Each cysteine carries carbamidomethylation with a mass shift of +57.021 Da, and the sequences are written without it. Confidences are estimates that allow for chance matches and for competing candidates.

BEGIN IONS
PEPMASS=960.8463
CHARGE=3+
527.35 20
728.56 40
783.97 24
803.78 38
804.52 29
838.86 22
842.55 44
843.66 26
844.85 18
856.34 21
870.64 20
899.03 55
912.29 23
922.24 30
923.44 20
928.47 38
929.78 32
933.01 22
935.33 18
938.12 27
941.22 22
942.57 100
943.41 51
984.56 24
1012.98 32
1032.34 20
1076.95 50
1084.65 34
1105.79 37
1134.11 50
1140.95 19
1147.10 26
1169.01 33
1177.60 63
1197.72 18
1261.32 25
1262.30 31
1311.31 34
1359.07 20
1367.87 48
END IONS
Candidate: SHLDFAPGGVQSFIQVIDLQNSPGLLK
Estimated confidence: 90%
Other contenders: n/a
PTMs: none | Elemental formula: C131H206N34O39 | Precursor mass error: -0.4 ppm | Share of listed intensity explained: 45% | Bonds covered: 10 of 26 | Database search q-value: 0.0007 | Protein: Uncharacterized protein (KP509_12G082700, A0A8T2TKM8) | Residues: 315-341 | Organism: Ceratopteris richardii | Measured neutral mass: 2879.517 Da
Fragment matches:
527.35	y5
728.56	y7
783.97	b15-H2O++
842.55	b16++
856.34	y8
899.03	b17++
1012.98	b19++
1076.95	b20++
1084.65	y10
1105.79	y21++
1134.11	b21++
1140.95	y22++
1177.60	b22++
1197.72	y11
1311.31	b25++
1367.87	b26++

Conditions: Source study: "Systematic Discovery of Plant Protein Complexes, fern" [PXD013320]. Origin (species): Ceratopteris richardii. Recorded for this sample: run type: fraction series; material: frond extract; extract: native extract, size exclusion chromatography. The digest was prepared with trypsin. The mass spectrometer used for acquisition was Orbitrap Fusion. The fragment scans are low resolution (about ±0.5 m/z).